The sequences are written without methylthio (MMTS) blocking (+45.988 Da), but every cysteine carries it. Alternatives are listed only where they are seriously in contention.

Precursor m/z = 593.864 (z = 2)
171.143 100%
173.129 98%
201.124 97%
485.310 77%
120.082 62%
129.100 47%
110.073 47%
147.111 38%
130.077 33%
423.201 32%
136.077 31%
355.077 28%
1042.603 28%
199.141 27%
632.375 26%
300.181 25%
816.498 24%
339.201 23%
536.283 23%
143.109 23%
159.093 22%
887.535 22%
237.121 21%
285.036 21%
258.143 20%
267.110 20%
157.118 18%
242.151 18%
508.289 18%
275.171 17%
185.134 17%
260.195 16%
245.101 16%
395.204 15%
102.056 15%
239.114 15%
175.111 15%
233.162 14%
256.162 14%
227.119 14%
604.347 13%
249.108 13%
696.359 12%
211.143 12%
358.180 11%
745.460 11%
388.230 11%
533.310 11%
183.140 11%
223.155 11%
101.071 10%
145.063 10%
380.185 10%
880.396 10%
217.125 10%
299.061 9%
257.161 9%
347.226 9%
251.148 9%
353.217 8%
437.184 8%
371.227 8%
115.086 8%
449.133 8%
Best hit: SLVAALFPLQK
Est. probability: 99%
Modifications: none
Theoretical neutral mass: 1185.7121 Da
Explained intensity: 38%
Backbone bonds with an ion: 8 of 10
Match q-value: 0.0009
Ion assignments:
- y1, 147.111
- y2, 275.171
- y4, 485.310
- y5, 632.375
- y6, 745.460
- y7, 816.498
- y8, 887.535
- b2, 201.124
- b4, 371.227
- y2-18, 257.161
- y2-17, 258.143
- b4-18, 353.217
- a2, 173.129
- internal VAA, 242.151
- internal PLQ, 339.201
- imm(Q), 101.071
- imm(F), 120.082

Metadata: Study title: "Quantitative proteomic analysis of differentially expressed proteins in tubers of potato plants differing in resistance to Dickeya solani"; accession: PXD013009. Biological source: Solanum tuberosum. The sample: material: tuber tissue. Proteins were digested with trypsin. Mass spectrometer: Q Exactive.